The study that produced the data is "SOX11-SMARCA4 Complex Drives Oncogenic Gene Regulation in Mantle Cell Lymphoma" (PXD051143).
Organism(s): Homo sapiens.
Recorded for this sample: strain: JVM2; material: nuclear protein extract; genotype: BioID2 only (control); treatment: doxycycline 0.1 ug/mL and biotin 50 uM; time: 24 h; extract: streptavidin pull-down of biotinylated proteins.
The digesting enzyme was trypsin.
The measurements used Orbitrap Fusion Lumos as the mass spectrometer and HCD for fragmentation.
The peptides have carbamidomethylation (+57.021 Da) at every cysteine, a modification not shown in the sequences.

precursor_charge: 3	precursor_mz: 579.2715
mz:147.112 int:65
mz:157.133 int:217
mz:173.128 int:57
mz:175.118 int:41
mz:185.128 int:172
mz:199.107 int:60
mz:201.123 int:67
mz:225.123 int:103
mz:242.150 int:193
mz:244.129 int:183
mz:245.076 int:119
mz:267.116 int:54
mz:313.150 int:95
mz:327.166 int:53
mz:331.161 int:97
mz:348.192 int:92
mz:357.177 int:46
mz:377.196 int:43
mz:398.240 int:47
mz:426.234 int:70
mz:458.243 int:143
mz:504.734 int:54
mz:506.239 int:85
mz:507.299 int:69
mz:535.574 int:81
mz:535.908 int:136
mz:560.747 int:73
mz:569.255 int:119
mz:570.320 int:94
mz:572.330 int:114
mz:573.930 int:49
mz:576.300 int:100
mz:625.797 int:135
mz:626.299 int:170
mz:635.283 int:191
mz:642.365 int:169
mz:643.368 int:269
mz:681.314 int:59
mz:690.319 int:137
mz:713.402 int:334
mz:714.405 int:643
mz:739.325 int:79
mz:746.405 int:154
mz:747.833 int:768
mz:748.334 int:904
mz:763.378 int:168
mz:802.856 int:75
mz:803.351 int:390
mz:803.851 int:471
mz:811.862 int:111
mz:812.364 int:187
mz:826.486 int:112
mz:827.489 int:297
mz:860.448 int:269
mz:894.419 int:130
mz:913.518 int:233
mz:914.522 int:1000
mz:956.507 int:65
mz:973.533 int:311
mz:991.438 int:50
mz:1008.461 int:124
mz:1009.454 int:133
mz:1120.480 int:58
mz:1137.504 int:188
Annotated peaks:
y1: 175.12
b2-17: 225.12
b2: 242.15
b3: 357.18
y3: 377.20
y8^2: 504.73
y4: 506.24
y9-17^2: 560.75
y9^2: 569.26
y10^2: 625.80
y10^2+i: 626.30
y5: 635.28
y11-18^2: 681.31
y11^2: 690.32
y12-17^2: 739.33
y12^2: 747.83
y12^2+i: 748.33
y6: 763.38
y13-18^2: 802.86
y13-17^2: 803.35
y13-17^2+i: 803.85
y13^2: 811.86
y13^2+i: 812.36
y7: 894.42
y8-17: 991.44
y8: 1008.46
y9-17: 1120.48
y9: 1137.50
Candidates, best first:
#1 LQDEIQ(+0.98)NMKEEMAR: very likely, 95%
PTMs: deamidation on Q6; Elemental formula: C70H118N20O27S2; Calculated mass: 1734.7917 Da; Precursor error: +0.6 ppm; Explained intensity: 45%; Backbone bonds with an ion: 12 of 13; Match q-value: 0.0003; Protein's organism: Homo sapiens; Neutral mass: 1734.793 Da; Order not shown by the fragments: M12-A13